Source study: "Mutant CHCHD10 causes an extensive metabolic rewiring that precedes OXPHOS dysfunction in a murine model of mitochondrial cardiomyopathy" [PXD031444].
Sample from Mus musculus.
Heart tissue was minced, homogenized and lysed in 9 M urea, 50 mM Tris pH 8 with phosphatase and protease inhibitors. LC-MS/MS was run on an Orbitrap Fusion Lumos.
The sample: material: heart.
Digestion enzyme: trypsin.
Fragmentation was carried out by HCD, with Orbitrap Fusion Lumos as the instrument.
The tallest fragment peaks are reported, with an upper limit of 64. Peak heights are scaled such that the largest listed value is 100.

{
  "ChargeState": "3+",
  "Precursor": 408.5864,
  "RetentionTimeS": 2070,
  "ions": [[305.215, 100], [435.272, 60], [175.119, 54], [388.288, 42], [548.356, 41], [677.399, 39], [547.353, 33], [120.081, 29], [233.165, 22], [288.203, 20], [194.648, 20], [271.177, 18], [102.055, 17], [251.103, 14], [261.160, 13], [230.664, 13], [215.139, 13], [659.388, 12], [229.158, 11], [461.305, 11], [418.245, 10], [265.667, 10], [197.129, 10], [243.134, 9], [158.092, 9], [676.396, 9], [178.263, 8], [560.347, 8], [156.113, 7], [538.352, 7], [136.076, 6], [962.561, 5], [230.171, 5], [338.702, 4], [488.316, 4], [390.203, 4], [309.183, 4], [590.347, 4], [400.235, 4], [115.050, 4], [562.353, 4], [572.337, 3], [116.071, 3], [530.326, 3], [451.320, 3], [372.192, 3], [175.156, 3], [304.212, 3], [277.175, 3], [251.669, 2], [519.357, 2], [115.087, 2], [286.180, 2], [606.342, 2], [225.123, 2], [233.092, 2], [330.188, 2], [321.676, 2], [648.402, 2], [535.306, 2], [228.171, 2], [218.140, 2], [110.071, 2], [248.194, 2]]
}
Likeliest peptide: NK(+304.21)EIFLR [firm]
Molecular formula: C50[13C]7H95N13[15N]2O14 | Theoretical neutral mass: 1222.7358 Da | Matched intensity: 71% | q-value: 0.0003 | Observed mass: 1222.737 Da
Fragment assignments: 102.055 (immonium E) | 120.081 (immonium F) | 158.092 (y1-NH3) | 175.119 (y1) | 215.139 (EI-CO internal) | 218.140 (y3++) | 225.123 (EI-H2O internal) | 233.165 (IF-CO internal) | 243.134 (EI internal) | 261.160 (IF internal) | 265.667 (b2-NH3++) | 271.177 (y2-NH3) | 288.203 (y2) | 305.215 (whole tag) | 330.188 (b3-NH3++) | 338.702 (b3++) | 372.192 (EIF-H2O internal) | 390.203 (EIF internal) | 418.245 (y3-NH3) | 435.272 (y3) | 519.357 (a2) | 530.326 (b2-NH3) | 547.353 (b2) | 548.356 (y4) | 562.353 (K(+304.21)E internal) | 648.402 (a3) | 659.388 (y5-H2O) | 676.396 (b3) | 677.399 (y5)